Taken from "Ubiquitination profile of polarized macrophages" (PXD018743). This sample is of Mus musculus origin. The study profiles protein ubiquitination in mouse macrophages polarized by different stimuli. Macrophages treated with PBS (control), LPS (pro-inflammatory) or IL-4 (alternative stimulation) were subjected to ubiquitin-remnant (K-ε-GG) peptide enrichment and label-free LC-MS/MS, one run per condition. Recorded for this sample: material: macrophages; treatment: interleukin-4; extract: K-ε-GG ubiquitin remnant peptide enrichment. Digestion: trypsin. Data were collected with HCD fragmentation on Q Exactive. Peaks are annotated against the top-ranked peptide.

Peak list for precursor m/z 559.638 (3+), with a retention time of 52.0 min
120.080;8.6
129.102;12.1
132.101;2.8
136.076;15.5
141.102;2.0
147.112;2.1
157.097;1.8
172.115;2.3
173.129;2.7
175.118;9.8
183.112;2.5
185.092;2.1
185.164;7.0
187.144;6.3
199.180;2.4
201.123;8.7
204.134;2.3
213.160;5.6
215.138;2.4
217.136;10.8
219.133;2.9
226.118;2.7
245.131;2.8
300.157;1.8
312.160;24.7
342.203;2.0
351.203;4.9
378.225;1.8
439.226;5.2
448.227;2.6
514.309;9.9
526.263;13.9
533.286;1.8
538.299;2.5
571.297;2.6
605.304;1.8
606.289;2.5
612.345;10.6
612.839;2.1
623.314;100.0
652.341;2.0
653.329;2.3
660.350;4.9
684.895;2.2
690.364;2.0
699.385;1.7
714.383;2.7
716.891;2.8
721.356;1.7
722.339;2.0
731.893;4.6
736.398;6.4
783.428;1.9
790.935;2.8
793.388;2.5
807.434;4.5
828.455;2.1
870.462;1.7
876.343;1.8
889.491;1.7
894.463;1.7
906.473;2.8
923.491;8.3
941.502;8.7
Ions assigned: {"y1": 175.12, "y3": 439.23, "y4": 526.26, "y5": 623.31, "y5 2+": 312.16, "y6": 736.40, "y7": 807.43, "y8": 894.46, "b6": 783.43, "b7": 870.46, "b8": 941.50, "y5-H2O": 605.30, "y5-NH3": 606.29, "b5-H2O": 652.34, "b5-NH3": 653.33, "b8-H2O": 923.49, "internal-PS-CO": 157.10, "internal-LS-CO": 173.13, "internal-LS-H2O": 183.11, "internal-PS": 185.09, "internal-LS": 201.12, "imm(Y)": 136.08}
Top candidate: QK[+114.0429]LGELSALPSTYR (99%)
Bonds covered: 7 of 13
Observed mass: 1675.892 Da
Order not fixed by the main ion series: Q1-L6, T12-Y13